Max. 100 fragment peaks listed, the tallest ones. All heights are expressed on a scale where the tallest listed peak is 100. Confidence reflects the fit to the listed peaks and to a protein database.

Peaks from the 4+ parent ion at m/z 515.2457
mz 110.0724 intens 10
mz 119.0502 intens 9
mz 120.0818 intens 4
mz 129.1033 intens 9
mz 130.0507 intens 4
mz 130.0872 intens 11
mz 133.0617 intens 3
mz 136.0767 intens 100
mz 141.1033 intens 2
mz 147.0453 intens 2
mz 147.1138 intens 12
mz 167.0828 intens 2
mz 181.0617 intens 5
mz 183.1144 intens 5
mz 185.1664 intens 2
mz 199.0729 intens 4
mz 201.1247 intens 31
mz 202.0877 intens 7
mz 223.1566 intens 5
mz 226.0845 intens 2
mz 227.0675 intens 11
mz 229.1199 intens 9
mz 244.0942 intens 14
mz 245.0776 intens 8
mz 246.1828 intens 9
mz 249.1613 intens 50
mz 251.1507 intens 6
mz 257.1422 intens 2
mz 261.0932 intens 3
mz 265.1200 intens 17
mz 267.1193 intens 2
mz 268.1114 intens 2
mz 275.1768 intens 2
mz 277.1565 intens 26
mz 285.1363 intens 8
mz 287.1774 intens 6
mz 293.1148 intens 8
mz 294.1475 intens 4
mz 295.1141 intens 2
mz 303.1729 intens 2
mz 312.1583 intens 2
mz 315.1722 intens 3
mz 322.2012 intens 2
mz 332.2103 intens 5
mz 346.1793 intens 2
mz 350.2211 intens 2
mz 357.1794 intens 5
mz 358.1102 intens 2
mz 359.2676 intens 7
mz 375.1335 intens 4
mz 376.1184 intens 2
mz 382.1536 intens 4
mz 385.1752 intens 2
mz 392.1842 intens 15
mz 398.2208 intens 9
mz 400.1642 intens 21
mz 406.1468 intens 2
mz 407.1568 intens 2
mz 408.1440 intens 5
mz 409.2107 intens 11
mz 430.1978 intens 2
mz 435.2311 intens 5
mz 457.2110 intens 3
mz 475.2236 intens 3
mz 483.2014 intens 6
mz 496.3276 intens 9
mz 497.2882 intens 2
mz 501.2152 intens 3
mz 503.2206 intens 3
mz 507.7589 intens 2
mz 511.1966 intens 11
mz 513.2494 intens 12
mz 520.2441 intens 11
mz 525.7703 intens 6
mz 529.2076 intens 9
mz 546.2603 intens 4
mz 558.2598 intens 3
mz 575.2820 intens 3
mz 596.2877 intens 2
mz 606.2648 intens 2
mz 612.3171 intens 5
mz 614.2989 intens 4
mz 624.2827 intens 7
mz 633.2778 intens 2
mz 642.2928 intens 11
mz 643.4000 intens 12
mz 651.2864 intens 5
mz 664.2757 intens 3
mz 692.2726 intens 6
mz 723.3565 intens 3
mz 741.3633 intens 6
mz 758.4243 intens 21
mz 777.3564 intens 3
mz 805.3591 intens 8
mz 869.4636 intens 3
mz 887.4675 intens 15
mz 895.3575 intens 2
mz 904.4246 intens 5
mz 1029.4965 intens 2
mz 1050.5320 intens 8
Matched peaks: 147.1138 is y(1), 246.1828 is y(2), 359.2676 is y(3), 496.3276 is y(4), 643.4000 is y(5), 322.2012 is y(5)++, 758.4243 is y(6), 887.4675 is y(7), 1050.5320 is y(8), 525.7703 is y(8)++, 277.1565 is b(2), 392.1842 is b(3), 520.2441 is b(4), 651.2864 is b(5), 895.3575 is b(7), 129.1033 is y(1)-H2O, 130.0872 is y(1)-NH3, 869.4636 is y(7)-H2O, 435.2311 is y(7)-H2O++, 503.2206 is b(4)-NH3, 633.2778 is b(5)-H2O, 249.1613 is a(2), 201.1247 is internal-LD-CO, 223.1566 is internal-HI-CO, 227.0675 is internal-ED-H2O, 229.1199 is internal-LD, 244.0942 is internal-DQ, 245.0776 is internal-ED, 251.1507 is internal-HI, 257.1422 is internal-FH-CO, 261.0932 is internal-ME, 265.1200 is internal-YE-CO, 285.1363 is internal-FH, 293.1148 is internal-YE, 350.2211 is internal-HIV, 357.1794 is internal-LDQ, 358.1102 is internal-MED-H2O, 375.1335 is internal-DQM, 376.1184 is internal-MED, 398.2208 is internal-FHI, 400.1642 is internal-DFH, 408.1440 is internal-YED, 497.2882 is internal-FHIV, 513.2494 is internal-DFHI, 529.2076 is internal-EDFH, 110.0724 is imm(H), 120.0818 is imm(F), 136.0767 is imm(Y)
Suggested sequence: YLDQMEDLYEDFHIVK
Probability correct: 0.99
Modified residues: none
Molecular formula: C94H136N20O30S
Calculated monoisotopic mass: 2056.9452 Da
Error: +4.1 ppm
Protein match: ATPase GET3 (GET3, O43681)
Measured neutral mass: 2056.954 Da
Order not fixed by the main ion series: Y1-L2, E6-D7

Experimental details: Taxon: Homo sapiens. The protease used was trypsin. Fragmentation: HCD.